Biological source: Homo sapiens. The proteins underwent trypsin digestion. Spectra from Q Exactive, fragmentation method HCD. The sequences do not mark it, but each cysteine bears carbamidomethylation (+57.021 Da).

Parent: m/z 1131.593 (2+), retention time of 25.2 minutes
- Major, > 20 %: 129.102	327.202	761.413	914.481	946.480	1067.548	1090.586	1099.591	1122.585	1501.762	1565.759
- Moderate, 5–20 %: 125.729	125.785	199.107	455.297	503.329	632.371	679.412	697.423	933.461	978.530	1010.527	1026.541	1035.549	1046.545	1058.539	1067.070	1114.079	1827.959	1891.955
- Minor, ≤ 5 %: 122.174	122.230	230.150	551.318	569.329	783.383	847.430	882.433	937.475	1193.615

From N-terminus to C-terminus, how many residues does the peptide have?
Residue count: 19.

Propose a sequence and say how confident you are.
ELKPTKPM(+15.99)QFLGDEETVRK (99%)

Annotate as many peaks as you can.
503.329 (y4), 632.371 (y5), 761.413 (y6), 933.461 (y8), 1046.545 (y9), 1193.615 (y10), 1565.759 (y13), 783.383 (y13^2), 847.430 (y14^2), 1891.955 (y16), 946.480 (y16^2), 1010.527 (y17^2), 1067.070 (y18^2), 569.329 (b5), 697.423 (b6), 1501.762 (b13), 1058.539 (b18^2), 129.102 (y1-H2O), 1827.959 (y16-CH4SO), 914.481 (y16-CH4SO^2), 937.475 (y16-H2O^2), 978.530 (y17-CH4SO^2), 551.318 (b5-H2O), 679.412 (b6-H2O), 1099.591 (prec-CH4SO^2), 1122.585 (prec-H2O^2), 199.107 (PT internal), 230.150 (TK internal), 327.202 (KPT internal), 455.297 (KPTK internal)

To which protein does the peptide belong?
Phosphoglycerate mutase 2 (PGAM2, P15259), residues 223 to 241.

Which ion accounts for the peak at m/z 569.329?
mz=569.329; ion=b5; description=the first 5 residues (ELKPT), charge 1+

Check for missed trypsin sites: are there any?
Yes: after R18 (1 in all).

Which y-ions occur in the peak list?
y4, y5, y6, y8, y9, y10, y13, y14, y16, y17 and y18.